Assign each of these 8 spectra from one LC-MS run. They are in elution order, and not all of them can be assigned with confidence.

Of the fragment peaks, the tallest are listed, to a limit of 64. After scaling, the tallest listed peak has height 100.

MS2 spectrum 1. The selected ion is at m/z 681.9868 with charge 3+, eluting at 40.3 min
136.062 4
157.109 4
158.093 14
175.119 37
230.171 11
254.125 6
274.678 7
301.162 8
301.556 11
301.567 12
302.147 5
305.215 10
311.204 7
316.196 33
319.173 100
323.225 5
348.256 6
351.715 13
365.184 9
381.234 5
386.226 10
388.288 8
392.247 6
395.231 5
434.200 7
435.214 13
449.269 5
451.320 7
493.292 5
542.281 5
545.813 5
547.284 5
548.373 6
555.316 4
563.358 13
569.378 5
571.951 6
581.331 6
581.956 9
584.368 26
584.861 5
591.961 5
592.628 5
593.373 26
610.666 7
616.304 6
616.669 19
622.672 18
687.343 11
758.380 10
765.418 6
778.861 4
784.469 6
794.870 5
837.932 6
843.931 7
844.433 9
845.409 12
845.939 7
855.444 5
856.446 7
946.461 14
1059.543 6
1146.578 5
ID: [+304.2071]-SRT[+79.9663]ASLTSAAS[+79.9663]IDGSR
How sure: highly likely, 95%
Molecular formula: C70[13C]7H137N23[15N]2O35P2 | Intensity explained: 53%
Fragment ions: y1 175.119, y3 319.173, y4 434.200, y5 547.284, b1 392.247, b2^2 274.678, b3^2 365.184, y1-18 157.109, y1-17 158.093, y3-18 301.162, y3-17 302.147, y6-98 616.304, y7-98 687.343, y8-98 758.380, y9-98 845.409, y10-98 946.461, y11-98 1059.543, y12-98 1146.578, b3-98^2 316.196, b4-98^2 351.715, b5-98^2 395.231, b5-18^2 435.214, b7-18^2 542.281, b8-98^2 545.813, b9-98^2 581.331, tag ion 305.215

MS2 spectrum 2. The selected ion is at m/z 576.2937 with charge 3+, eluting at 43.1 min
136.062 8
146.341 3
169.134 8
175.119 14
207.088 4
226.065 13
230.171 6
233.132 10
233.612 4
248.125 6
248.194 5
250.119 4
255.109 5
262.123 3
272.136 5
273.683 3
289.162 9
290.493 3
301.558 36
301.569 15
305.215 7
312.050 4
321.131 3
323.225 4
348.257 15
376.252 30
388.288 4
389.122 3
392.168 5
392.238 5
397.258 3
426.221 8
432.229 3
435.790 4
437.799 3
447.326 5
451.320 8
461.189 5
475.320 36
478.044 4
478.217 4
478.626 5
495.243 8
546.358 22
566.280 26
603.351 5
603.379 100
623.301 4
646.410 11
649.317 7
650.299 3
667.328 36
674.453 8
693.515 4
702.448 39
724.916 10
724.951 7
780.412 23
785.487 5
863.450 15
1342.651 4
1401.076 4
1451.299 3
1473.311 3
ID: [+304.2071]-AVAGVM[+15.9949]ITAS[+79.9663]HNR
How sure: almost certain, 99%
Molecular formula: C63[13C]7H121N20[15N]2O24PS | Intensity explained: 59%
Fragment ions: y1 175.119, y2 289.162, y3 426.221, b1 376.252, b2 475.320, b3 546.358, b4 603.379, b5 702.448, y2-17 272.136, y4-98 495.243, y4-98^2 248.125, y5-98 566.280, y6-98 667.328, y7-98 780.412, b6-64 785.487, a1 348.257, a2 447.326, a5 674.453, tag ion 305.215

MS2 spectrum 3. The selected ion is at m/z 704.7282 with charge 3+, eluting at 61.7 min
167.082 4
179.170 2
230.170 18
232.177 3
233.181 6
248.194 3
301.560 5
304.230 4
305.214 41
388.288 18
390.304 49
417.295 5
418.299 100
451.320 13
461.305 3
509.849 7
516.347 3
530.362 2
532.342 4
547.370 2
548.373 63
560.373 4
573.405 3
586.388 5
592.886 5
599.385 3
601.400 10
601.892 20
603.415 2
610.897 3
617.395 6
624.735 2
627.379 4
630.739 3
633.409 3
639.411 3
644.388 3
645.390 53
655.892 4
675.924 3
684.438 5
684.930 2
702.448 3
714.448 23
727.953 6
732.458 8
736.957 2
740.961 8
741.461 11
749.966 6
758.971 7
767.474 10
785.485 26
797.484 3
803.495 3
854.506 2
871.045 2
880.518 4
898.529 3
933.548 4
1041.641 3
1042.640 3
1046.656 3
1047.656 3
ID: [+304.2071]-IPAK[+304.2071]TT[+79.9663]PS[+79.9663]PK[+304.2071]
How sure: highly likely, 95%
Molecular formula: C71[13C]21H159N15[15N]6O29P2 | Intensity explained: 54%
Fragment ions: y1 451.320, y2 548.373, b1 418.299, b3 586.388, b4^2 509.849, b5^2 560.373, y2-18 530.362, y3-98 617.395, y4-98 714.448, b6-98^2 601.892, a1 390.304, internal PAK[+304.2071] 601.400, internal PAK[+304.2071]T 702.448, tag ion 305.214

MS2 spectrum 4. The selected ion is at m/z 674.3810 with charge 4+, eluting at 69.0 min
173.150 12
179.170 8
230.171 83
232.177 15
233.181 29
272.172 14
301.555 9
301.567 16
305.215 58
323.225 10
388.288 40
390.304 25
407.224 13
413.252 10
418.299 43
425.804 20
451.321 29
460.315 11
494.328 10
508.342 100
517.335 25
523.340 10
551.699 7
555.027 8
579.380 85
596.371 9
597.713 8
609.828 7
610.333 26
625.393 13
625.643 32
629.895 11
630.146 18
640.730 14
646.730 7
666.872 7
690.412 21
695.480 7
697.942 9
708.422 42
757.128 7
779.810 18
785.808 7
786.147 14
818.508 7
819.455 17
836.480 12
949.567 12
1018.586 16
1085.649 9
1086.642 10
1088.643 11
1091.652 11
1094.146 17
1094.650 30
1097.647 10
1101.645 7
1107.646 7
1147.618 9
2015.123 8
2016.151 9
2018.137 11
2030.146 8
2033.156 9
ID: [+304.2071]-LK[+304.2071]S[+79.9663]K[+304.2071]ES[+79.9663]LQEAGK[+304.2071]
How sure: almost certain, 99%
Molecular formula: C88[13C]28H202N20[15N]8O38P2 | Intensity explained: 42%
Fragment ions: y1 451.321, y2 508.342, y3 579.380, y4 708.422, y5 836.480, y6 949.567, b1 418.299, b2^2 425.804, y4-18 690.412, y5-17 819.455, y7-98 1018.586, b3-98^2 460.315, b9-98 2018.137, a1 390.304, tag ion 305.215

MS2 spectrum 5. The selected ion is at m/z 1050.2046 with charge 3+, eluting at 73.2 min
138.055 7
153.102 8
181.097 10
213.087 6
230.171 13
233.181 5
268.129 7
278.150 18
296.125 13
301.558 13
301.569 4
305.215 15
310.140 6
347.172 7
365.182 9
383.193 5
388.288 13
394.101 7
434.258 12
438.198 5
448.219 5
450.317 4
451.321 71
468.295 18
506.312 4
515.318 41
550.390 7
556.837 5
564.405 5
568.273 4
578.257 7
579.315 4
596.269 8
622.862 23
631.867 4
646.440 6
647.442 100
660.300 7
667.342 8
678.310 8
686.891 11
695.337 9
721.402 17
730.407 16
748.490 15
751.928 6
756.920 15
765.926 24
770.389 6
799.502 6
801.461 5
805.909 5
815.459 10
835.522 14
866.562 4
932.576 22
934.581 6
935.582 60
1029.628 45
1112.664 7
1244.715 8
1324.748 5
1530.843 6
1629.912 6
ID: [+304.2071]-EK[+304.2071]S[+79.9663]PPDQSAVPNT[+79.9663]PPSTPVK[+304.2071]
How sure: highly likely, 90%
Molecular formula: C114[13C]21H223N27[15N]6O47P2 | Intensity explained: 69%
Fragment ions: y1 451.321, y2 550.390, y3 647.442, y4 748.490, y5 835.522, y6 932.576, y7 1029.628, y7^2 515.318, b1 434.258, b2 866.562, y7-18^2 506.312, y8-98 1112.664, y8-98^2 556.837, b3-98 935.582, b3-98^2 468.295, b6-98 1244.715, b6-98^2 622.862, b7-98^2 686.891, b8-98^2 730.407, b8-18^2 770.389, b9-98 1530.843, b9-98^2 765.926, b9-18^2 805.909, b10-98 1629.912, b10-98^2 815.459, internal PD 213.087, internal PPD 310.140, internal PPST 383.193, internal PPDQ 438.198, internal PPSTPV 579.315, internal PPDQSA 596.269, tag ion 305.215

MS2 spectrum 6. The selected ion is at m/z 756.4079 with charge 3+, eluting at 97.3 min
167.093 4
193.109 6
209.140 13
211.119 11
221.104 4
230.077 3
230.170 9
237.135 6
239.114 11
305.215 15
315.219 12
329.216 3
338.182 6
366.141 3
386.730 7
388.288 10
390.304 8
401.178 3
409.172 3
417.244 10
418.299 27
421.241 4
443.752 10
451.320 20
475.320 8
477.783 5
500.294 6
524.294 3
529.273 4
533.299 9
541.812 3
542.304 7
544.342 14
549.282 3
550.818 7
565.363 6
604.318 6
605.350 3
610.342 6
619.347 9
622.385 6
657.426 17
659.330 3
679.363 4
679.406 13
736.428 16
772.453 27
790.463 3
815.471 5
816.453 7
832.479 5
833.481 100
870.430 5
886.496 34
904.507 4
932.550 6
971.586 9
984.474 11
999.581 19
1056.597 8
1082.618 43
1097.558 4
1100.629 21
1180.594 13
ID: [+304.2071]-IGS[+79.9663]LDNITHVPGGGNK[+304.2071]
How sure: almost certain, 99%
Molecular formula: C83[13C]14H162N23[15N]4O32P | Intensity explained: 68%
Fragment ions: y1 451.320, y2 565.363, y3 622.385, y4 679.406, y5 736.428, y6 833.481, y6^2 417.244, y7 932.550, b1 418.299, b2 475.320, b5 870.430, b6 984.474, b7 1097.558, y6-17 816.453, b3-98 544.342, b4-98 657.426, b5-98 772.453, b6-98 886.496, b7-98 999.581, b8-98 1100.629, b8-18 1180.594, b9-98^2 619.347, b9-18^2 659.330, a1 390.304, internal HV-28 209.140, internal TH-28 211.119, internal TH-18 221.104, internal DN 230.077, internal HV 237.135, internal TH 239.114, internal THV 338.182, tag ion 305.215

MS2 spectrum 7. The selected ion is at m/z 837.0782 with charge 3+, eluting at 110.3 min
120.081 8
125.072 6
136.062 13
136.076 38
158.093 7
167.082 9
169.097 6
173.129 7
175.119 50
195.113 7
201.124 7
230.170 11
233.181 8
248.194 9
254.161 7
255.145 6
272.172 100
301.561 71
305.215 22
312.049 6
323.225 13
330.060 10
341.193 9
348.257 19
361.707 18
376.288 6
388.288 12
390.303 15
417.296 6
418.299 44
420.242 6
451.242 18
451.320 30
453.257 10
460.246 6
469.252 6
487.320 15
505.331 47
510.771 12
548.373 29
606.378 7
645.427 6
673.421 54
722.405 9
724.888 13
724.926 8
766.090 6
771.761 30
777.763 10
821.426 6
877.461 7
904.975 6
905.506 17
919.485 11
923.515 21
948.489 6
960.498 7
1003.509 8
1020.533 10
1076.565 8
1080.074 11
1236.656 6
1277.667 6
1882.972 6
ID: [+304.2071]-LSPAYSLGSLTGAS[+79.9663]PRQS[+79.9663]PR
How sure: more likely than not, 75%
Other candidates: [+304.2071]-LSPAYSLGS[+79.9663]LTGASPRQS[+79.9663]PR (less likely, 5%); other (less likely, 20%)
Fragment ions (top candidate): y1 175.119, y2 272.172, b1 418.299, b2 505.331, b4 673.421, b6 923.515, y1-17 158.093, y2-18 254.161, y2-17 255.145, y3-98 341.193, y4-98 469.252, y6-98 722.405, y6-98^2 361.707, b2-18 487.320, b6-18 905.506, a1 390.303, a4 645.427, internal PA 169.097, internal SL-28 173.129, internal SL 201.124, imm Y 136.076, tag ion 305.215

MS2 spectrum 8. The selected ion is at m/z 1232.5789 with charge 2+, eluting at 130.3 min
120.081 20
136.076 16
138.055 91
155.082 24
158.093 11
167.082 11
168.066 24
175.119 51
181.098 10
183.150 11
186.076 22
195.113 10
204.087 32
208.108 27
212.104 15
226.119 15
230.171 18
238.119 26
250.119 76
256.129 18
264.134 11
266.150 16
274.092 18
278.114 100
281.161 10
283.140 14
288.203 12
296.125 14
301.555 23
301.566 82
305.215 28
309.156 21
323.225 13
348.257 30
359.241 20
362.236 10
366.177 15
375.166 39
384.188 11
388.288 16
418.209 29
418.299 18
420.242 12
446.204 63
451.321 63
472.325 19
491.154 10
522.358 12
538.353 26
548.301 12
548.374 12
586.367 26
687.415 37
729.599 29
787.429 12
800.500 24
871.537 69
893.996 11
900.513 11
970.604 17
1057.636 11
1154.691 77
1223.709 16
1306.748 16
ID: [+42.0106]-SS[+79.9663]PPAPGTAGPTS[+79.9663]PSVALTNLALR
How sure: more likely than not, 75%
Other candidates: [+42.0106]-S[+79.9663]SPPAPGTAGPTS[+79.9663]PSVALTNLALR (less likely, 20%)
Fragment ions (top candidate): y1 175.119, y2 288.203, y3 359.241, y4 472.325, y5 586.367, y6 687.415, y7 800.500, y8 871.537, y9 970.604, y10 1057.636, y11 1154.691, b4 491.154, y1-17 158.093, y12-98 1223.709, b3-98 296.125, internal APG 226.119, internal PGT-18 238.119, internal PGT 256.129, internal PPA 266.150, internal PGTAG 384.188

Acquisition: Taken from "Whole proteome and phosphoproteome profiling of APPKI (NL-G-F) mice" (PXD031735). Sample species: Mus musculus. Sample conditions: material: brain. The peptides come from proteins digested with trypsin. MS2 spectra: HCD, acquired on Q Exactive HF.